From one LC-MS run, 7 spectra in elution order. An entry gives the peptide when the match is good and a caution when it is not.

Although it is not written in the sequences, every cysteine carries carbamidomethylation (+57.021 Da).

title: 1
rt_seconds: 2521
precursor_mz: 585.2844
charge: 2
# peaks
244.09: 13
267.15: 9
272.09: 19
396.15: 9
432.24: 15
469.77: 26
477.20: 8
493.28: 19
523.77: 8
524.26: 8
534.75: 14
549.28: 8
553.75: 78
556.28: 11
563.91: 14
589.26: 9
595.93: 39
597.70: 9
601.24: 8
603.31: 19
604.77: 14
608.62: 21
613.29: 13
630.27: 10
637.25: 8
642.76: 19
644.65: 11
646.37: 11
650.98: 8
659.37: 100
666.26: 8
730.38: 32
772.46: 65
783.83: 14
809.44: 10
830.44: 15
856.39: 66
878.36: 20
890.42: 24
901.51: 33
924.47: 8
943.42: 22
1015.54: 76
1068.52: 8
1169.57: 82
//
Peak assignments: 1169.57 = precursor; 646.37 = y6; 809.44 = y7; 924.47 = y8; 1068.52 = y10
Candidate peptides:
  TGSDYSAVIEK - 90%
Bond coverage: 4 of 10 | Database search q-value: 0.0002 | Source protein: GNAT family N-acetyltransferase (CPM_1664, A0A1N5W7V6)

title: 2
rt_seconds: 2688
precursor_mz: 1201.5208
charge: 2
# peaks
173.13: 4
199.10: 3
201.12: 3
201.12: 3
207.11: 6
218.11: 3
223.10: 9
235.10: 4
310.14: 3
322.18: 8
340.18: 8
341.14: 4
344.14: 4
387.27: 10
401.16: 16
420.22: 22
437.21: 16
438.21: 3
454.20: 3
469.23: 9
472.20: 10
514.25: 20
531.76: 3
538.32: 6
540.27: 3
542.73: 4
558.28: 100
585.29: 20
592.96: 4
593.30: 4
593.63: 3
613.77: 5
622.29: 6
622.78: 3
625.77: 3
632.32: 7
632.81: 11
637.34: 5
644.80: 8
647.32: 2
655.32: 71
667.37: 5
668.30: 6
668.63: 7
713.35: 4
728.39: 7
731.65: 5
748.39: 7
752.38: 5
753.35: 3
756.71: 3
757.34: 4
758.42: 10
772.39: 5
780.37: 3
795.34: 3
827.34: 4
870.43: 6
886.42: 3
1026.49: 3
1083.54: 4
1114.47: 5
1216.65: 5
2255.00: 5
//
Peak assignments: 644.80 = y11^2; 1114.47 = b10; 2255.00 = b20; 827.34 = b7; 344.14 = b3; 201.12 = a2
Candidate peptides:
  VEDEPQESAEPENSEEVEKVE - 60%

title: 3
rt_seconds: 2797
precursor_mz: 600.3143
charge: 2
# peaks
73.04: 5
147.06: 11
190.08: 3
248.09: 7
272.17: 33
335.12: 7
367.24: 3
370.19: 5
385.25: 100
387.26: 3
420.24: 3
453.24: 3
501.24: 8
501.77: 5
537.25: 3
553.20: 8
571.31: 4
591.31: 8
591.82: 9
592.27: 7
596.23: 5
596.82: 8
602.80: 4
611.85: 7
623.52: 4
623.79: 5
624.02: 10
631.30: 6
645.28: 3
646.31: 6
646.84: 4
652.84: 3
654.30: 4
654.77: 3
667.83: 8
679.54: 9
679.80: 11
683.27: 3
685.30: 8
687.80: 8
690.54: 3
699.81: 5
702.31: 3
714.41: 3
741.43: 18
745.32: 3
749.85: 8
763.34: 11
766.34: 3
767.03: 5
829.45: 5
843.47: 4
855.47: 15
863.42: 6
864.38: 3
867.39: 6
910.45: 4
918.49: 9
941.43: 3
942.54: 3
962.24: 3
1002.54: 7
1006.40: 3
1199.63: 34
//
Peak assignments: 1199.63 = precursor; 272.17 = y2; 591.31 = precursor-18^2; 910.45 = b8-18; 843.47 = y7; 714.41 = y6; 942.54 = y8
Candidate peptides:
  QEVEIITDPR - 90%
Bond coverage: 4 of 9 | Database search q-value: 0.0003

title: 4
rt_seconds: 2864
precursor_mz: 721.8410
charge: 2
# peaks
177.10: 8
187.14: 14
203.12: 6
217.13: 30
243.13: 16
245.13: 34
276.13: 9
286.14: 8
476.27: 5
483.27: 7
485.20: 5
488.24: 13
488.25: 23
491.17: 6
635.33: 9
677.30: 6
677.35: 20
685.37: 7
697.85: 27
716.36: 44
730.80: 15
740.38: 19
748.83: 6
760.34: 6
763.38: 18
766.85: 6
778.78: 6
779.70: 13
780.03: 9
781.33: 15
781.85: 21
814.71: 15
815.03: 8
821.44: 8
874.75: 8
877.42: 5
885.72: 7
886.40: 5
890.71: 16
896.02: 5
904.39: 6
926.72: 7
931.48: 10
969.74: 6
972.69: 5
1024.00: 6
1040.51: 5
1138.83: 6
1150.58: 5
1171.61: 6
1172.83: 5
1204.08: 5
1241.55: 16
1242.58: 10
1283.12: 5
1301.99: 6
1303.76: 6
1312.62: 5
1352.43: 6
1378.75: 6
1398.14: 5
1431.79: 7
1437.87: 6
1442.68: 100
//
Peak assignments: 1442.68 = precursor; 931.48 = y8-18; 635.33 = y5; 821.44 = y7; 1150.58 = y10
Candidate peptides:
  EYNSQVSYDIPK - 90%
Bond coverage: 3 of 11 | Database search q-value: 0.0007 | Source protein: McbC-like oxidoreductase (CPM_0665, A0A1N5SCS7)

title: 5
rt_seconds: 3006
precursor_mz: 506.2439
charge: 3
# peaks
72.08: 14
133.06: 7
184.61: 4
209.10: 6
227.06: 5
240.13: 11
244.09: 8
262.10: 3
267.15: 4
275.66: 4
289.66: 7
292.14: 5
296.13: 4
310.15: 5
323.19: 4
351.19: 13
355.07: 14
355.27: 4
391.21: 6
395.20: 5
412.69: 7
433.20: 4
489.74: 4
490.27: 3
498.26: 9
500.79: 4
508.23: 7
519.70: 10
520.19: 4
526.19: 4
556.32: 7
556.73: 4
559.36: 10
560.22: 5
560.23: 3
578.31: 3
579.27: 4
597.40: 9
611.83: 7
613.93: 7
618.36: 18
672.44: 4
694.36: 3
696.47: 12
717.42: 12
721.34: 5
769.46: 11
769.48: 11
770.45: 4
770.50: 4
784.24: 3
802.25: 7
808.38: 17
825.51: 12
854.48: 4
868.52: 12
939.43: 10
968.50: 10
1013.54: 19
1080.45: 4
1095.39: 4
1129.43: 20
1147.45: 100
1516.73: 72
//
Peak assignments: 1516.73 = precursor; 808.38 = y6; 351.19 = b3; 240.13 = b4^2; 939.43 = y7; 412.69 = b7^2; 289.66 = b5^2; 433.20 = y3; 323.19 = a3; 578.31 = b5
Candidate peptides:
  RGHQVMDFIEER - 90%
Bond coverage: 6 of 11 | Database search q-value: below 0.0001 | Source protein: Enoyl-CoA hydratase (CPM_0854, A0A1N5UAQ3)

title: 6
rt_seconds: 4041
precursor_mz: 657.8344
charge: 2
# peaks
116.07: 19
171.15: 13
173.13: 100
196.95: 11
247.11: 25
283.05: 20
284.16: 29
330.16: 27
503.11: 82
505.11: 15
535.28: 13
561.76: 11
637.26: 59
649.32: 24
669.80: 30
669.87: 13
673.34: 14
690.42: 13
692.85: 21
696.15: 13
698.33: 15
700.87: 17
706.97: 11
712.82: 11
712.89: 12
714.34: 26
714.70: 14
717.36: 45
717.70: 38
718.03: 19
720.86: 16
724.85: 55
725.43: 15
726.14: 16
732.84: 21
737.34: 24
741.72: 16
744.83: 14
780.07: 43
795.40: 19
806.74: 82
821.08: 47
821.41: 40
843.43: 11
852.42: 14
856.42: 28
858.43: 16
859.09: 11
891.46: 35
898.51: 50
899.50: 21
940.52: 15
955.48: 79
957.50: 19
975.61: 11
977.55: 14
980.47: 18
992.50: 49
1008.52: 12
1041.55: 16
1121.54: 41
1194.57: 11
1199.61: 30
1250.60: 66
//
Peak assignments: 955.48 = b8; 1199.61 = b10; 856.42 = b7; 247.11 = y2; 649.32 = precursor-17^2
Candidate peptides:
  LQNEEIEVLMP - 90%
Bond coverage: 4 of 10 | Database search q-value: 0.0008 | Source protein: Large ribosomal subunit protein eL31 (rpl31e, A0A1N5WUC9)

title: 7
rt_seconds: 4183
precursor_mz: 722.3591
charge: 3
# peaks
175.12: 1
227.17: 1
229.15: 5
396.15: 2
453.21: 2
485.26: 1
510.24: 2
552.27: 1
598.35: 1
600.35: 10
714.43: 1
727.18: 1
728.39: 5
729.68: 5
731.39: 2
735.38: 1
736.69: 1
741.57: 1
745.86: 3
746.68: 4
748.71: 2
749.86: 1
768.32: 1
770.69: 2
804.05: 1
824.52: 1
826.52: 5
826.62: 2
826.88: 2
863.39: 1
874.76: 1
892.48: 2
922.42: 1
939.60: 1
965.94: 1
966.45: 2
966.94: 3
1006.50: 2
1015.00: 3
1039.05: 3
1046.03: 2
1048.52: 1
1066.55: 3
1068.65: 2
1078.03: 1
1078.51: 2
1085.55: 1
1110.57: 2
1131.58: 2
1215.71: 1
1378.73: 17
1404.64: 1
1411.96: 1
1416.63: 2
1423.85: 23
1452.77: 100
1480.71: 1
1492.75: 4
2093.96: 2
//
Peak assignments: 728.39 = b7; 892.48 = y9; 175.12 = y1
Candidate peptides:
  ELLMAGIEEDTASFNGIGAAR - 60%

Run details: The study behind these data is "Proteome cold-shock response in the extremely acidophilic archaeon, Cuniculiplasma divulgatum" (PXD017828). Organism: Cuniculiplasma divulgatum. The sample: strain: S5 (JCM 30642T); material: cells; medium: modified DSMZ medium 88. The proteins underwent trypsin digestion.